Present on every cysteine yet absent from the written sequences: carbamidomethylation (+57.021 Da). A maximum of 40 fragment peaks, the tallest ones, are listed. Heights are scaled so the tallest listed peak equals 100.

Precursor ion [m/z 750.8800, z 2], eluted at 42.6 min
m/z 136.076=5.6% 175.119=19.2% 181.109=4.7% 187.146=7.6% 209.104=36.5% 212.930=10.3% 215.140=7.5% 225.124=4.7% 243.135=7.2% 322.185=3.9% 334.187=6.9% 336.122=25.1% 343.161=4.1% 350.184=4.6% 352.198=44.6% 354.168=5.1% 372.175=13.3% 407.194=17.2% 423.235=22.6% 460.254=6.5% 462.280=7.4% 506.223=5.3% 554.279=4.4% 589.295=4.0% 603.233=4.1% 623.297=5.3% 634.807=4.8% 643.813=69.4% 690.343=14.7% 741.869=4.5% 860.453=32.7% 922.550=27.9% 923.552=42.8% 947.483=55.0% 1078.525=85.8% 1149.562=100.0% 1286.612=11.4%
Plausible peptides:
1) TLHAMSGITEGLDR, 0.99
Mods: none
Chemical formula: C62H105N19O22S
Precursor mass error: +3.5 ppm
Intensity explained: 74%
Taxon: Brucella abortus
Precursor neutral mass: 1499.745 Da
Order taken from the database: T1-L2, G7-I8, G11-D13
Peak annotations: y1 (175.119) | y4 (460.254) | y5 (589.295) | y6 (690.343) | y8 (860.453) | y9 (947.483) | y10 (1078.525) | y11 (1149.562) | y12 (1286.612) | y12 2+ (643.813) | b2 (215.140) | b3 (352.198) | b4 (423.235) | b5 (554.279) | y12-H2O 2+ (634.807) | b3-H2O (334.187) | b6-H2O (623.297) | a2 (187.146) | parent-H2O 2+ (741.869) | internal HA-CO (181.109) | internal HA (209.104)

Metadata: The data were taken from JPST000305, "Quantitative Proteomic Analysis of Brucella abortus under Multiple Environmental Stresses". Material from Brucella abortus was analysed. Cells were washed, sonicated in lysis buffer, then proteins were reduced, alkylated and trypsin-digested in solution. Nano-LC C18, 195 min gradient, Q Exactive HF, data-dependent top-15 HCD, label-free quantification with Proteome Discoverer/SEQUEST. Recorded for this sample: strain: 104-M; material: cells. Digestion enzyme: trypsin.